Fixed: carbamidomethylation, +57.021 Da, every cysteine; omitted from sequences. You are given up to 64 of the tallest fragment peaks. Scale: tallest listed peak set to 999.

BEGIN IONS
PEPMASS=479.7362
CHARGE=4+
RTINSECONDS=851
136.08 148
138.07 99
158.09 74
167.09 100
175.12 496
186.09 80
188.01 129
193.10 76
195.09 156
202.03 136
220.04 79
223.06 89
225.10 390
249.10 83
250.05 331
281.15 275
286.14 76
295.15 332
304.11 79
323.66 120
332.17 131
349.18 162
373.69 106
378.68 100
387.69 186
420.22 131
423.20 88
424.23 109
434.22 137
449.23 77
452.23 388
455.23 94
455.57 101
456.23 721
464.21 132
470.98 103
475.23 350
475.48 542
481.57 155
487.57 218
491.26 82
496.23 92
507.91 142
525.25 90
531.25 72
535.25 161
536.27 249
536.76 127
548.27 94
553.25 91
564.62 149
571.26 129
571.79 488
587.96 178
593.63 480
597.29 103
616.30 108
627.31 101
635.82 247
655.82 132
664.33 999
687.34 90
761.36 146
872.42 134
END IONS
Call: HSGIGHGQASSAVRDSGHR
Est. probability: 99%
Other contenders: none close
Modified residues: none
Chemical formula: C76H122N32O27
Calculated monoisotopic mass: 1914.9157 Da
Precursor mass error: -0.0 ppm
Matched intensity: 66%
Cleavages seen: 11 of 18
Protein: Filaggrin (FLG, P20930)
Protein's organism: Homo sapiens
Measured neutral mass: 1914.916 Da
Marked peaks:
y13²⁺: 664.33
y4: 456.23
precursor-NH3⁴⁺: 475.48
y1: 175.12
y11²⁺: 571.79
y18³⁺: 593.63
b2: 225.10
b5: 452.23
precursor-H2O⁴⁺: 475.23
b6²⁺: 295.15
y10²⁺: 536.27
y12²⁺: 635.82
b15³⁺: 487.57
b8²⁺: 387.69
int. GH: 195.09
y17³⁺: 564.62
y15²⁺: 761.36
y15³⁺: 507.91
b5-H2O: 434.22
y13-NH3²⁺: 655.82
y5: 571.26
b7²⁺: 323.66
a5: 424.23
y12-NH3²⁺: 627.31
int. GH-CO: 167.09
b8-H2O²⁺: 378.68
y5-H2O: 553.25
b9²⁺: 423.20
int. GQ: 186.09
b6-H2O²⁺: 286.14
y1-NH3: 158.09

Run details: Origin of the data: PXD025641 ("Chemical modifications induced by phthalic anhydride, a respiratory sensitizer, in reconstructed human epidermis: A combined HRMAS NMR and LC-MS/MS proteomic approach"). Derived from Homo sapiens. Conditions of this sample: material: reconstructed human epidermis. The peptides result from digestion with trypsin. Mass spectrometer: Q Exactive HF.